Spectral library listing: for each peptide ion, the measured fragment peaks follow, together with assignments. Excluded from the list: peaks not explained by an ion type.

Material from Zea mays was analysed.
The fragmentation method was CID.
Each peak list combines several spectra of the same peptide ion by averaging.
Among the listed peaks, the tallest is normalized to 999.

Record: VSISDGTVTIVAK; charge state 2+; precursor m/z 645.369
(317.212 58) "y3"
(430.296 64) "y4"
(531.340 115) "y5"
(552.310 109) "y11++"
(586.821 50) "y12-H2O++"
(595.824 45) "y12++"
(630.409 113) "y6"
(636.353 62) "precursor-H2O++"
(642.302 66) "b7-H2O"
(731.455 94) "y7"
(788.476 369) "y8"
(885.493 33) "y9-H2O"
(903.501 407) "y9"
(972.523 88) "y10-H2O"
(990.532 999) "y10"
(1103.615 145) "y11"
(1190.648 111) "y12"
Certainty: 99%

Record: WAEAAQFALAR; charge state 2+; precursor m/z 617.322
(159.094 65) "Imm-W"
(230.126 119) "a2"
(258.125 265) "b2"
(343.163 39) "int(AEAA)"
(387.165 54) "b3"
(430.280 56) "y4"
(577.345 291) "y5"
(688.394 28) "y6-NH3"
(705.406 356) "y6"
(776.452 547) "y7"
(847.486 605) "y8"
(976.539 999) "y9"
(977.528 257) "y9 iso1"
(1047.565 437) "y10"
Certainty: 99%

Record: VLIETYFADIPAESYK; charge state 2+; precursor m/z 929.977
(213.154 163) "b2"
(243.130 154) "int(IE)"
(427.283 111) "a4"
(455.280 258) "b4"
(538.316 93) "b5-H2O"
(556.326 252) "b5"
(691.395 86) "a6"
(694.332 999) "y6"
(701.376 299) "b6-H2O"
(719.387 247) "b6"
(807.413 279) "y7"
(823.891 115) "y14++"
(824.402 199) "y14++ iso1"
(866.453 152) "b7"
(920.961 182) "precursor-H2O++"
(922.442 408) "y8"
(937.487 134) "b8"
(993.475 432) "y9"
(1052.515 197) "b9"
(1140.544 428) "y10"
(1165.601 152) "b10"
(1303.609 178) "y11"
(1404.663 143) "y12"
(1533.700 86) "y13"
Certainty: 99%

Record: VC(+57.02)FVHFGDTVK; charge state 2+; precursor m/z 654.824
(232.107 99) "a2"
(260.102 213) "b2"
(347.223 98) "y3"
(402.199 105) "y7++"
(407.167 329) "b3"
(457.177 100) "int(HFGD)"
(462.253 39) "y4"
(478.238 63) "a4"
(506.234 89) "b4"
(519.268 259) "y5"
(525.265 171) "y9++"
(544.225 78) "int(C(+57.02)FVH)"
(605.280 558) "y10++"
(615.299 122) "a5"
(643.291 214) "b5"
(645.808 79) "precursor-H2O++"
(666.335 595) "y6"
(762.371 70) "a6"
(785.385 77) "y7-H2O"
(790.358 134) "b6"
(803.392 999) "y7"
(902.459 456) "y8"
(962.405 172) "b8"
(1035.454 50) "a9"
(1045.443 90) "b9-H2O"
(1049.527 512) "y9"
(1063.452 166) "b9"
(1144.506 58) "b10-H2O"
(1162.518 98) "b10"
(1209.555 77) "y10"
Certainty: 99%